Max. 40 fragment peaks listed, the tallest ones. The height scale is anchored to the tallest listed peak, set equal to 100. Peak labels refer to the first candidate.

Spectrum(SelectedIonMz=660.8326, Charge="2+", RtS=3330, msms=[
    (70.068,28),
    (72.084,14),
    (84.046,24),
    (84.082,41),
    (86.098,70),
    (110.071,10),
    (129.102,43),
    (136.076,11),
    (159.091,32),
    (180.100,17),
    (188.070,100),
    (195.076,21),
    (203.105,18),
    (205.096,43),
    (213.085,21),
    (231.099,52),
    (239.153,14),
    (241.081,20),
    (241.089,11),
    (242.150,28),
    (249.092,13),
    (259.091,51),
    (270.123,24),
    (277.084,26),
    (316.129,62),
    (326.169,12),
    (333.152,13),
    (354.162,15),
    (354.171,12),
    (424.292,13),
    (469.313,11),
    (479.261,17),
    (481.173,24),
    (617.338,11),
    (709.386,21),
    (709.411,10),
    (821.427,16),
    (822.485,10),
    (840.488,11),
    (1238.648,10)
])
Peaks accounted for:
205.096,y1
481.173,y3
259.091,b2
316.129,y2-H2O
241.081,b2-H2O
354.162,b3-H2O
709.386,b6-H2O
231.099,a2
242.150,int LQ
277.084,int M[+15.9949]E
469.313,int LQKV
86.098,Imm-L/I
159.091,Imm-W
Suggested sequence: EELQKVLM[+15.9949]EW (90%)
Mods: oxidation on M8; Chemical formula: C59H93N13O19S; Theoretical neutral mass: 1319.6431 Da; Cleavages seen: 3 of 9; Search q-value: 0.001; Protein: Gamma-parvin (PARVG, Q9HBI0); Position in protein: 44-53; Taxon: Homo sapiens; Residues whose order the peaks leave open: L3-L7, M8-E9

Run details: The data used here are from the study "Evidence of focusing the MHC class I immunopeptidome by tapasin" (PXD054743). In terms of species, the sample is from Homo sapiens. The study asks whether the peptide-editing chaperone tapasin focuses the MHC class I peptide repertoire toward high-affinity ligands. MHC class I peptides were eluted from 721.220 cells engineered to express tapasin and one of three closely related allomorphs: HLA-B*44:02 (tapasin dependent), HLA-B*44:05 (tapasin independent) or HLA-B*44:05 W147A (tapasin dependent). The peptides of each line were fractionated into pools and analysed by mass spectrometry. Non-denaturing cell lysis, MHC class I immunoaffinity purification with pan-HLA class I antibody W6/32, acid elution of peptides, fractionation into 9 peptide pools per line; DDA on a SCIEX TripleTOF 5600+. Recorded for this sample: strain: LCL 721.220; material: B-lymphoblast cell line; genotype: HLA-B*44:02 with tapasin; extract: MHC class I immunoaffinity purified peptides, acid eluted; fraction: 6. Enzyme field: none; sample not digested. What were the spectra measured on? TripleTOF 5600.